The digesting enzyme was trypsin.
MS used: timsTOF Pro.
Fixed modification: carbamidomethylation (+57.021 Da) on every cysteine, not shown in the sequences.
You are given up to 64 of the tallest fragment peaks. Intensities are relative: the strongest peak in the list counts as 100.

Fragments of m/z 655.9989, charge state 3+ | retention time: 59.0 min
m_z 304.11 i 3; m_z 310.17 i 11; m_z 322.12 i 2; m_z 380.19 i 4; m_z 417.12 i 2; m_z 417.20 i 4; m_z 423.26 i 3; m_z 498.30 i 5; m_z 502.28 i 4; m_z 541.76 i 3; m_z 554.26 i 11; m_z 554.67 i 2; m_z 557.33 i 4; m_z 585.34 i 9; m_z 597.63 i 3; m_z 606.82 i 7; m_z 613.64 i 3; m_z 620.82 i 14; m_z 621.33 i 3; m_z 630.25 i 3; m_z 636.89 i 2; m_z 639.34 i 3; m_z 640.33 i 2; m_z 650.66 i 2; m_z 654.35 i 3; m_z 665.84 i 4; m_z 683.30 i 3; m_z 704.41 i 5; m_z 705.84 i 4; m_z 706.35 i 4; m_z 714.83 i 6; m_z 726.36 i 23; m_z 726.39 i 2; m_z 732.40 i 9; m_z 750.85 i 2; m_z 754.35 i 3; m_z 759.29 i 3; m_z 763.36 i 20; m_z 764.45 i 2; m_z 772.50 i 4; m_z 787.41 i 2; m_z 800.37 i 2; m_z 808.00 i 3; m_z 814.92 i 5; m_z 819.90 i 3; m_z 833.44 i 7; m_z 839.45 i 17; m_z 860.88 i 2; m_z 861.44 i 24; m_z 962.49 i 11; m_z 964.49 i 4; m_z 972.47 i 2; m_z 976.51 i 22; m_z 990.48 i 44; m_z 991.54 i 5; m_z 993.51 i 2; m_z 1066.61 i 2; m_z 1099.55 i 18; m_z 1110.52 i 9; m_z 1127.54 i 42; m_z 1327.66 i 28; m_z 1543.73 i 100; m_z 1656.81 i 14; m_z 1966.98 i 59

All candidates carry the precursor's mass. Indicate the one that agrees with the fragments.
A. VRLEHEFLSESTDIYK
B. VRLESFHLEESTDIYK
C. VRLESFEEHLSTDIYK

(C)

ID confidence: 0.99
Peak annotations:
310.17	y2
423.26	y3
726.36	y6
839.45	y7
976.51	y8
498.30	b4
585.34	b5
732.40	b6
861.44	b7
990.48	b8
1127.54	b9
620.82	b10++
1327.66	b11
1543.73	b13
1656.81	b14
621.33	y5-H2O
972.47	b8-H2O
1110.52	b9-NH3
705.84	b12-H2O++
763.36	b13-H2O++
819.90	b14-H2O++
704.41	a6
833.44	a7
962.49	a8
1099.55	a9
380.19	int EHL
706.35	b12-H2O++ M+1